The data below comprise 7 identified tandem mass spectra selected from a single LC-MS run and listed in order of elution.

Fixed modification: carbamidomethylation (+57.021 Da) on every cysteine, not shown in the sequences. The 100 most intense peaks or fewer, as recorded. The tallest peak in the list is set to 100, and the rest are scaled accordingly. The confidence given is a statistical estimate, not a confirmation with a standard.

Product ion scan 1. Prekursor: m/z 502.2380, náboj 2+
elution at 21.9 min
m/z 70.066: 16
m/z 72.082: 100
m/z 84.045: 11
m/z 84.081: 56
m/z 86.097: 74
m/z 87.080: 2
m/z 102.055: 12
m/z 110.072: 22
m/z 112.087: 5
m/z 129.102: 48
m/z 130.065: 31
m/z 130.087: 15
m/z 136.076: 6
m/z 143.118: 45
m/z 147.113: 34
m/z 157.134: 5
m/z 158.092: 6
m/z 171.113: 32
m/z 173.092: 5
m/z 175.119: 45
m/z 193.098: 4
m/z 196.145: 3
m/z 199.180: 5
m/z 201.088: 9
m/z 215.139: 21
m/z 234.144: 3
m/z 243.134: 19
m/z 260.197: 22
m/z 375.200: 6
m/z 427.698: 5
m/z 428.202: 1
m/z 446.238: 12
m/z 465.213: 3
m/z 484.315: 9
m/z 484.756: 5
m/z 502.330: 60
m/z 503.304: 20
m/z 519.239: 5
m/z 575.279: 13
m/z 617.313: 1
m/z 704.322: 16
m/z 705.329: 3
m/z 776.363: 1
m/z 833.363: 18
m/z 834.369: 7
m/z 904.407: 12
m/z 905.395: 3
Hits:
  VAEEEAAER - 0.99
Modified residues: none | Elemental formula: C40H66N12O18
Interpreted peaks:
72.082  Imm-V
84.045  Imm-E-H2O
102.055  Imm-E
112.087  Imm-R-NH3
143.118  a2
158.092  y1-NH3
171.113  b2
175.119  y1
375.200  y3
446.238  y4
575.279  y5
704.322  y6
705.329  y6 iso1
833.363  y7
834.369  y7 iso1
904.407  y8

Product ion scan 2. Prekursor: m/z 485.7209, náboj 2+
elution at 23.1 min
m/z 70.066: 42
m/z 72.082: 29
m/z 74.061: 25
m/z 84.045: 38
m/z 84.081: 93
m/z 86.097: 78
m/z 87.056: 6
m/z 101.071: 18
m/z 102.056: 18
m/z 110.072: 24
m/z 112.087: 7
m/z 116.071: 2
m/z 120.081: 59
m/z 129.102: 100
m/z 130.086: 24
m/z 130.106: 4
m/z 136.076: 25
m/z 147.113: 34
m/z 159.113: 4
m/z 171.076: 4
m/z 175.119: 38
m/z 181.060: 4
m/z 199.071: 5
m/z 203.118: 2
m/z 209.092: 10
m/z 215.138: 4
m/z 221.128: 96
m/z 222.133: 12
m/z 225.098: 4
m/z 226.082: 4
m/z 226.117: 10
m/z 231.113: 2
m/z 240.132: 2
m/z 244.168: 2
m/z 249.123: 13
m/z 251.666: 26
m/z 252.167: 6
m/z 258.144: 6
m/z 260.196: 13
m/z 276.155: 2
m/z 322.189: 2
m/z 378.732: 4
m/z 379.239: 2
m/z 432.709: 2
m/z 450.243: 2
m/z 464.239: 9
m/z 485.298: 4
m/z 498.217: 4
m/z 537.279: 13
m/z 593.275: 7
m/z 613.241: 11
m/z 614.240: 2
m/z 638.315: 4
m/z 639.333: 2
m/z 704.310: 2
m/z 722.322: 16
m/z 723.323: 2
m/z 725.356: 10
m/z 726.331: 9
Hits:
  TFEETSEK - 0.99
Modified residues: none | Elemental formula: C41H63N9O18
Interpreted peaks:
74.061  a1
84.045  Imm-E-H2O
84.081  Imm-K-NH3
102.056  Imm-E
120.081  Imm-F
129.102  y1-H2O
130.086  y1-NH3
130.106  y1-H2O iso1
147.113  y1
221.128  a2
222.133  a2 iso1
231.113  b2-H2O
249.123  b2
258.144  y2-H2O
276.155  y2
464.239  y4
593.275  y5
704.310  y6-H2O
722.322  y6
723.323  y6 iso1

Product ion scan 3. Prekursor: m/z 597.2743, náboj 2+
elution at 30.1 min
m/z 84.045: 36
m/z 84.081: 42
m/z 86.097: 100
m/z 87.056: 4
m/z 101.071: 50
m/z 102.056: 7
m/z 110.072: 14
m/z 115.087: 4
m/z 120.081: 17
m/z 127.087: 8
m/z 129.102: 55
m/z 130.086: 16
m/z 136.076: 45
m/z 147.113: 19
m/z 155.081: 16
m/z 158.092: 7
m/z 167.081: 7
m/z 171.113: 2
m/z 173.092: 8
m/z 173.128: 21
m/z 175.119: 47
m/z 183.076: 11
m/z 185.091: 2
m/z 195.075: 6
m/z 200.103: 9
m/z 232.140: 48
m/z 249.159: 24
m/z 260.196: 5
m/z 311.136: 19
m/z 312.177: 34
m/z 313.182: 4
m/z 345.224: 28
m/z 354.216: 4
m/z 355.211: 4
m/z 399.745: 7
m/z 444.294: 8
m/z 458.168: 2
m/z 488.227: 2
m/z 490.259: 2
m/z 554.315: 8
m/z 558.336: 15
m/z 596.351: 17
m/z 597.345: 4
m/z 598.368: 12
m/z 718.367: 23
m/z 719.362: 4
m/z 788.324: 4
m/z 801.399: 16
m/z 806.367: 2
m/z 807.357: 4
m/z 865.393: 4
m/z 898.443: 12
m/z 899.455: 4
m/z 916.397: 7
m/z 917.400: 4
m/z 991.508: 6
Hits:
  EAQM[+15.9949]CNVLGR - 0.99
Modified residues: oxidation on M4 | Elemental formula: C46H80N16O17S2
Interpreted peaks:
84.045  Imm-E-H2O
86.097  Imm-L/I
87.056  Imm-N
101.071  Imm-Q
102.056  a1
158.092  y1-NH3
173.092  a2
175.119  y1
183.076  b2-H2O
232.140  y2
311.136  b3-H2O
345.224  y3
444.294  y4
458.168  b4-H2O
558.336  y5
718.367  y6
801.399  y7-CH4SO

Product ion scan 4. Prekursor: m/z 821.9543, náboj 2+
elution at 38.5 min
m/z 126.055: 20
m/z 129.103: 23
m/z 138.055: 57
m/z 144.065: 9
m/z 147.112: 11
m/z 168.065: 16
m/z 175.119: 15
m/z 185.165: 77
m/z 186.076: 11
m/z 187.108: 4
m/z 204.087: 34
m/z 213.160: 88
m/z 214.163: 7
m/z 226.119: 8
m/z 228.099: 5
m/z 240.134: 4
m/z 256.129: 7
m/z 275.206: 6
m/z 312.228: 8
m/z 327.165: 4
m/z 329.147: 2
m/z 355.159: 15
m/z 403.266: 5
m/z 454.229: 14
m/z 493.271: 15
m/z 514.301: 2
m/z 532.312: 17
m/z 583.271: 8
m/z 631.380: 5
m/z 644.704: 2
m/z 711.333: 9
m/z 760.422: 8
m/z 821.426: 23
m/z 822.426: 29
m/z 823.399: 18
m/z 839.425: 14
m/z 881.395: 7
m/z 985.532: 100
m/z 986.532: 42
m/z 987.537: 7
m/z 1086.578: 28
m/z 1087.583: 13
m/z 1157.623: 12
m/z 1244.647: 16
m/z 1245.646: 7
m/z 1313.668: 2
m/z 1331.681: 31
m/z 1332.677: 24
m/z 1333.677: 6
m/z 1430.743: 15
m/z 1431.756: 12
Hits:
  LVVSSATPQEVEQKK - 0.99
Modified residues: none | Elemental formula: C71H123N19O25
Interpreted peaks:
129.103  y1-H2O
147.112  y1
185.165  a2
187.108  internal VS
213.160  b2
214.163  b2 iso1
226.119  internal PQ
275.206  y2
312.228  b3
327.165  internal TPQ
355.159  internal PQE
403.266  y3
454.229  internal PQEV
493.271  y8²⁺
514.301  y4-H2O
532.312  y4
583.271  internal PQEVE
631.380  y5
711.333  internal PQEVEQ
760.422  y6
985.532  y8
986.532  y8 iso1
987.537  y8 iso2
1086.578  y9
1087.583  y9 iso1
1157.623  y10
1244.647  y11
1245.646  y11 iso1
1313.668  y12-H2O
1331.681  y12
1332.677  y12 iso1
1333.677  y12 iso2
1430.743  y13
1431.756  y13 iso1

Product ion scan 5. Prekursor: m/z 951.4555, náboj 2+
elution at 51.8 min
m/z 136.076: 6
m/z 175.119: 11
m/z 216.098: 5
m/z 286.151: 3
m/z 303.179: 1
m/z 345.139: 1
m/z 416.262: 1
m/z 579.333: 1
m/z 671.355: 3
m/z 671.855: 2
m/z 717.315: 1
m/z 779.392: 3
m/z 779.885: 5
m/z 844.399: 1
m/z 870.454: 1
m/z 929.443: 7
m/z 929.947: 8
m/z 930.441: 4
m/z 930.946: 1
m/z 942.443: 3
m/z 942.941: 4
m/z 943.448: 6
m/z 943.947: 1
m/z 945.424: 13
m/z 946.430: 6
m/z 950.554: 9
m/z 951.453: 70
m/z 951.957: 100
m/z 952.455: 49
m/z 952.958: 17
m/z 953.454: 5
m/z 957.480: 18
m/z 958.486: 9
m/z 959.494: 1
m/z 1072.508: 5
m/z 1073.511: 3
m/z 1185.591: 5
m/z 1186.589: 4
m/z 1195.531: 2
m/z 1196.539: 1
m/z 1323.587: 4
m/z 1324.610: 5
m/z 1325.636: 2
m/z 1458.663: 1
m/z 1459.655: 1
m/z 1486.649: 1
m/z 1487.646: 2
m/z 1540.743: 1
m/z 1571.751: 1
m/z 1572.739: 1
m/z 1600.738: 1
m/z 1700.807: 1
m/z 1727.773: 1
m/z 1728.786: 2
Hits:
  TNESERLDSYQYLQR - 0.99
Modified residues: none | Elemental formula: C80H124N24O30
Interpreted peaks:
136.076  Imm-Y
175.119  y1
216.098  b2
286.151  y2-NH3
303.179  y2
345.139  b3
416.262  y3
579.333  y4
671.355  y10²⁺
671.855  y10²⁺ iso1
717.315  b6
779.392  y12²⁺
870.454  y6
942.443  precursor-H2O²⁺
942.941  precursor-NH3²⁺
943.448  precursor-NH3²⁺ iso1
943.947  precursor-NH3²⁺ iso2
945.424  b8
946.430  b8 iso1
951.453  precursor²⁺
951.957  precursor²⁺ iso1
952.455  precursor²⁺ iso2
952.958  precursor²⁺ iso3
957.480  y7
958.486  y7 iso1
959.494  y7 iso2
1072.508  y8
1073.511  y8 iso1
1185.591  y9
1186.589  y9 iso1
1195.531  b10
1196.539  b10 iso1
1323.587  b11
1486.649  b12
1487.646  b12 iso1
1540.743  y12-NH3
1727.773  b14

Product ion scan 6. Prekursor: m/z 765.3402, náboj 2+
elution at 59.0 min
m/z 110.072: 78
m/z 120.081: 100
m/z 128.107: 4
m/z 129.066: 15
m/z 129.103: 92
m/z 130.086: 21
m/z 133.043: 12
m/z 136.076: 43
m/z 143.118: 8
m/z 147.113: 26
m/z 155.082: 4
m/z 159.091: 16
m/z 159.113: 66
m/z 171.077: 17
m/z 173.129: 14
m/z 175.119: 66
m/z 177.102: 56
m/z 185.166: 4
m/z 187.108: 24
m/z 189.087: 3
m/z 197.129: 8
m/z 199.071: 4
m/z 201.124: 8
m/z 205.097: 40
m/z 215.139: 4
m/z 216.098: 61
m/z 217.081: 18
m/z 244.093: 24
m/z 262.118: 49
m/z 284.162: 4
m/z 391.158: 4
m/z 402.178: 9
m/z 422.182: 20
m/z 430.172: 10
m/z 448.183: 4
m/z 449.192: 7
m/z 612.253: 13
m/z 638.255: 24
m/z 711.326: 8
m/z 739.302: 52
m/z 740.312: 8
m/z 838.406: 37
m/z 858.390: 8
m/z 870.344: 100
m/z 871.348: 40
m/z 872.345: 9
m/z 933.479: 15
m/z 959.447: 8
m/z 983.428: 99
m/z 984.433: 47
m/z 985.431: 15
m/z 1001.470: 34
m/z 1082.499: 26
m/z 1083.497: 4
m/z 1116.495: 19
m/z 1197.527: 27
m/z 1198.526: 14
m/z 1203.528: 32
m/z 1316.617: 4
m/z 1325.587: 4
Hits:
  GFGADVIMTSESCR - 0.99
Modified residues: only the fixed ones | Elemental formula: C62H100N18O23S2
Interpreted peaks:
120.081  Imm-F
129.066  internal GA
133.043  Imm-C(cam)
171.077  internal TS-H2O
175.119  y1
177.102  a2
189.087  internal TS
199.071  internal SE-H2O
205.097  b2
217.081  internal SE
244.093  internal GAD
262.118  b3
391.158  internal FGAD
422.182  y3
430.172  b5-H2O
448.183  b5
638.255  y5
739.302  y6
740.312  y6 iso1
870.344  y7
871.348  y7 iso1
872.345  y7 iso2
983.428  y8
984.433  y8 iso1
985.431  y8 iso2
1082.499  y9
1083.497  y9 iso1
1197.527  y10
1198.526  y10 iso1
1325.587  y12

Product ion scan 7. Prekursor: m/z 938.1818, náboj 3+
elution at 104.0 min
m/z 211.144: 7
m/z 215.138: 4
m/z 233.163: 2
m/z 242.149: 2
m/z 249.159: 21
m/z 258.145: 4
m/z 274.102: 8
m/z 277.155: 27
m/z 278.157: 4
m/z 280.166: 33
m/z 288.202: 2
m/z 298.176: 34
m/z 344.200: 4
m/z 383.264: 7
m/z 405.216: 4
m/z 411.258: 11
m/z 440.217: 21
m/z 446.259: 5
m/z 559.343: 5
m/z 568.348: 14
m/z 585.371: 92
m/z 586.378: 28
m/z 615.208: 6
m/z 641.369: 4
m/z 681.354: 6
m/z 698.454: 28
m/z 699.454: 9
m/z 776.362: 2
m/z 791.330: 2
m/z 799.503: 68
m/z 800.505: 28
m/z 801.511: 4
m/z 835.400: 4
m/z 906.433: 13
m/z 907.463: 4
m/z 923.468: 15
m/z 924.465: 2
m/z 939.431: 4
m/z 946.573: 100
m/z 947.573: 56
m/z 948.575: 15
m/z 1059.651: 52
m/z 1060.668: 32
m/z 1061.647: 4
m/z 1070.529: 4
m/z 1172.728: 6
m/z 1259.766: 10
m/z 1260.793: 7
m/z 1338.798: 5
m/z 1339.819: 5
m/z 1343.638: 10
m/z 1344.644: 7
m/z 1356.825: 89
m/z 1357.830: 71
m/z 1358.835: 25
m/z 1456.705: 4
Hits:
  YLYLQGNAFSGEIPSLLFTLPSIIR - 0.99
Modified residues: none | Elemental formula: C134H206N30O36
Interpreted peaks:
211.144  internal IP
215.138  internal TL
242.149  internal LQ
249.159  a2
274.102  internal SGE
277.155  b2
278.157  b2 iso1
280.166  internal IPS-H2O
288.202  y2
298.176  internal IPS
411.258  internal IPSL
440.217  b3
568.348  y5-NH3
585.371  y5
586.378  y5 iso1
681.354  b5
698.454  y6
699.454  y6 iso1
799.503  y7
800.505  y7 iso1
801.511  y7 iso2
835.400  b7-NH3
906.433  b8-NH3
923.468  b8
924.465  b8 iso1
946.573  y8
947.573  y8 iso1
948.575  y8 iso2
1059.651  y9
1070.529  b9
1172.728  y10
1259.766  y11
1338.798  y12-H2O
1343.638  b12
1344.644  b12 iso1
1356.825  y12
1357.830  y12 iso1
1358.835  y12 iso2
1456.705  b13

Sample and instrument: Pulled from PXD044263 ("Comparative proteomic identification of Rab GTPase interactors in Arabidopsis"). This sample is of Arabidopsis thaliana origin. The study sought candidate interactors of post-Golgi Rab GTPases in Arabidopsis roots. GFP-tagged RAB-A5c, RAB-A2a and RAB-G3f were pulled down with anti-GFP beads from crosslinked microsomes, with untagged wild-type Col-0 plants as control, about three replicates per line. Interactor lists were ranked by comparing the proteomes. Liquid-grown seedling roots treated with NAA; DTSSP crosslinking, microsome solubilisation in CHAPS, anti-GFP magnetic bead co-IP; short SDS-PAGE, in-gel trypsin digestion; C18 nanoLC 60 min gradient, Q Exactive HF, top-12 HCD. Sample conditions: strain: Col-0; material: roots; treatment: naphthyl acetic acid; dose: 5 µM; time: 3 days after treatment (17 days growth); medium: 0.3x Murashige and Skoog, 1% sucrose, liquid; extract: anti-GFP co-immunoprecipitation of crosslinked microsomes. The proteins were cleaved with trypsin.